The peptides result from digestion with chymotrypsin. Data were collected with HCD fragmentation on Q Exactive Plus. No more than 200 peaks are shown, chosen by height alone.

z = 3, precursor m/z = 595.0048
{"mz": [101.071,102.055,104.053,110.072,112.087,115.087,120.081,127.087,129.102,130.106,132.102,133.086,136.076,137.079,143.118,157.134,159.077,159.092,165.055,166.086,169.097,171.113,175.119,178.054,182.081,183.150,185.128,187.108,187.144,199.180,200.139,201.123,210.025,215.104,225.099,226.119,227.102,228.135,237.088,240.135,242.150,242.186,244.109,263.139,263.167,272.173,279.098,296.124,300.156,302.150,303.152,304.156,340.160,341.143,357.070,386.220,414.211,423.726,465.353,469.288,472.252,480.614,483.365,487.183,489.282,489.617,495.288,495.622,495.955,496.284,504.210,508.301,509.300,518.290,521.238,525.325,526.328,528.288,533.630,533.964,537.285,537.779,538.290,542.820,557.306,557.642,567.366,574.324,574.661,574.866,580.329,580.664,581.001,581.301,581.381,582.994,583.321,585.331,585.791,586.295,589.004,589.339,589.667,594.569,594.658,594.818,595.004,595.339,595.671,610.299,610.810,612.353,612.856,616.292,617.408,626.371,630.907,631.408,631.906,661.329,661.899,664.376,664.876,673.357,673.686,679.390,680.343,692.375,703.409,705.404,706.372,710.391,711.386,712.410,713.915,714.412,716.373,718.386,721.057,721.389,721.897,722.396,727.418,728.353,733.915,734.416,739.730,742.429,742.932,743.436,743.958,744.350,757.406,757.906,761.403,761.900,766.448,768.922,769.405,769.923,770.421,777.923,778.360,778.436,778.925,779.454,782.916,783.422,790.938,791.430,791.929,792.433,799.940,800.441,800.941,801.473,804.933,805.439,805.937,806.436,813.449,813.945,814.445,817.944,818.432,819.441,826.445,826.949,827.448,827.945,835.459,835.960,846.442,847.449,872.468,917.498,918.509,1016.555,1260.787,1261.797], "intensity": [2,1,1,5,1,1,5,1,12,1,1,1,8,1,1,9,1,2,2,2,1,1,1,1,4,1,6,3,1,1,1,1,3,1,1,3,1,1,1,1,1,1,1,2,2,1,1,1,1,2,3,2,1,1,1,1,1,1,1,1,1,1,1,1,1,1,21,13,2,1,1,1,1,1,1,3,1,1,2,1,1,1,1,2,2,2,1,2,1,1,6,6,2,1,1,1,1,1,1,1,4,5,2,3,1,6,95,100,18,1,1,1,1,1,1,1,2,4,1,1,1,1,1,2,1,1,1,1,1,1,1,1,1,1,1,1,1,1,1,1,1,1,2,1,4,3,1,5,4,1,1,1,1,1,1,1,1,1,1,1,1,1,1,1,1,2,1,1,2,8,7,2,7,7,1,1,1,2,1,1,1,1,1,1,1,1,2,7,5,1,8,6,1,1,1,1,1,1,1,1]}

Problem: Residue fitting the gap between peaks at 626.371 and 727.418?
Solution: Between the peaks lies a gap of 101.047, matching threonine (T), for which the residue mass is 101.048.

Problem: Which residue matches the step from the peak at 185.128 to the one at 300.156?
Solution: Gap 115.028: aspartate (D), residue mass 115.027.

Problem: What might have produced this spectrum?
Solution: LADGSVRFPITTPRPR
Confidence: high, 99%

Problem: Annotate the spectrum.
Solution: y1 (175.119); y2 (272.173); y4 (525.325); y4 2+ (263.167); y5 (626.371); y6 (727.418); y8 2+ (469.288); y9 2+ (542.820); y12 2+ (713.915); y13 2+ (742.429); y13 3+ (495.288); y14 2+ (799.940); y14 3+ (533.630); y15 2+ (835.459); y15 3+ (557.306); b2 (185.128); b3 (300.156); b8 (846.442); b8 2+ (423.726); b9 2+ (472.252); b15 2+ (804.933); y4-NH3 (508.301); y6-NH3 (710.391); y10-NH3 2+ (612.353); y11-NH3 2+ (661.899); y12-NH3 2+ (705.404); y13-NH3 2+ (733.915); y14-H2O 2+ (790.938); y14-NH3 2+ (791.430); y15-H2O 2+ (826.445); y15-NH3 2+ (826.949); a2 (157.134); parent-H2O 3+ (589.004); parent 3+ (595.004); imm. R-NH3 (112.087); imm. F (120.081); y13 3+ 13C (495.622); y13 3+ 13C2 (495.955); y4-NH3 13C (509.300); y4 13C (526.328); y14 3+ 13C (533.964); y15 3+ 13C (557.642); parent-H2O 3+ 13C (589.339); parent 3+ 13C (595.339); parent 3+ 13C2 (595.671); y10-NH3 2+ 13C (612.856); y12 2+ 13C (714.412); y13-NH3 2+ 13C (734.416); y13 2+ 13C (742.932); y13 2+ 13C2 (743.436); y14-NH3 2+ 13C (791.929); y14-NH3 2+ 13C2 (792.433); y14 2+ 13C (800.441); y14 2+ 13C2 (800.941); b15 2+ 13C (805.439); b15 2+ 13C2 (805.937); b15 2+ 13C3 (806.436); y15-NH3 2+ 13C (827.448); y15-NH3 2+ 13C2 (827.945); y15 2+ 13C (835.960); b8 13C (847.449)